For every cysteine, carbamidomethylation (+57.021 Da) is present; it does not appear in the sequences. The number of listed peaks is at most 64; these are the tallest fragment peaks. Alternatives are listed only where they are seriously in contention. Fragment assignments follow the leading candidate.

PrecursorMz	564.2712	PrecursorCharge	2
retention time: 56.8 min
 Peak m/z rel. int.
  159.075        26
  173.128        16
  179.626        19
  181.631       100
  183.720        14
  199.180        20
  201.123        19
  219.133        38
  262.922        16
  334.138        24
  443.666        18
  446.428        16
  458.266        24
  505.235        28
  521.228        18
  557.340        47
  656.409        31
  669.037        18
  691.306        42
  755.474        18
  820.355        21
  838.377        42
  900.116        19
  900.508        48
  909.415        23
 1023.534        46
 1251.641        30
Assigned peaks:
219.133 y2 +IS
334.138 b3 +DAF
691.306 b6 +TQQ
838.377 b7 +F
909.415 b8 +A
201.123 y2-H2O
820.355 b7-H2O
159.075 a2
Proposed peptide: DAFTQQFAIS
Confidence: medium
Other possibilities: none close
Precursor neutral mass: 1126.528 Da

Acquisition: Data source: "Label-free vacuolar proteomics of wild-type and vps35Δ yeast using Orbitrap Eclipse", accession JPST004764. The biological source of the sample is Saccharomyces cerevisiae. The sample: strain: BY4741; material: isolated vacuoles; genotype: wild type; time: stationary phase. Peptides were generated by digestion with trypsin. These are HCD spectra acquired on Orbitrap Eclipse.